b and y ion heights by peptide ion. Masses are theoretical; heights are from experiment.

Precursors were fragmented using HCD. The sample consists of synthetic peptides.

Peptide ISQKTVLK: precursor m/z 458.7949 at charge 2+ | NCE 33
-----
147.113 4700 [y1]
201.123 2400 [b2]
260.197 2000 [y2]
329.182 100 [b3]
358.737 300 [y6^2]
359.265 900 [y3]
402.253 6899 [y7^2]
457.277 800 [b4]
460.313 3000 [y4]
558.325 800 [b5]
588.408 3701 [y5]
657.393 2700 [b6]
716.466 2700 [y6]
770.477 300 [b7]
803.499 10000 [y7]
-----

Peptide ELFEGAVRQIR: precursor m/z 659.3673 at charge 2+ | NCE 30
-----
175.119 4800 [y1]
243.134 3000 [b2]
288.203 800 [y2]
390.202 700 [b3]
400.248 10000 [y7^2]
416.262 800 [y3]
464.770 300 [y8^2]
538.304 1600 [y9^2]
594.846 6899 [y10^2]
799.490 900 [y7]
902.473 700 [b8]
1030.532 400 [b9]
1075.601 200 [y9]
1143.616 2900 [b10]
-----

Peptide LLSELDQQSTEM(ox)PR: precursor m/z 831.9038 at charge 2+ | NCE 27
-----
175.119 300 [y1]
227.175 4399 [b2]
272.172 5898 [y2]
314.207 1899 [b3]
419.207 3301 [y3]
443.250 4099 [b4]
496.727 400 [y8^2]
548.250 1801 [y4]
554.240 200 [y9^2]
556.334 1300 [b5]
610.782 1100 [y10^2]
649.297 3601 [y5]
671.361 1600 [b6]
675.304 600 [y11^2]
718.820 2200 [y12^2]
736.329 9399 [y6]
775.362 900 [y13^2]
799.420 900 [b7]
864.388 6401 [y7]
927.478 1300 [b8]
992.447 4800 [y8]
1014.510 400 [b9]
1107.474 10000 [y9]
1220.558 4399 [y10]
1244.600 400 [b11]
1349.600 1600 [y11]
1391.636 400 [b12]
1436.632 4800 [y12]
1549.716 100 [y13]
-----

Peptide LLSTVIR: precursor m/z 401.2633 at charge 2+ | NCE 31
-----
175.119 1200 [y1]
227.175 900 [b2]
288.203 300 [y2]
387.271 400 [y3]
488.319 800 [y4]
575.351 10000 [y5]
688.435 1899 [y6]
-----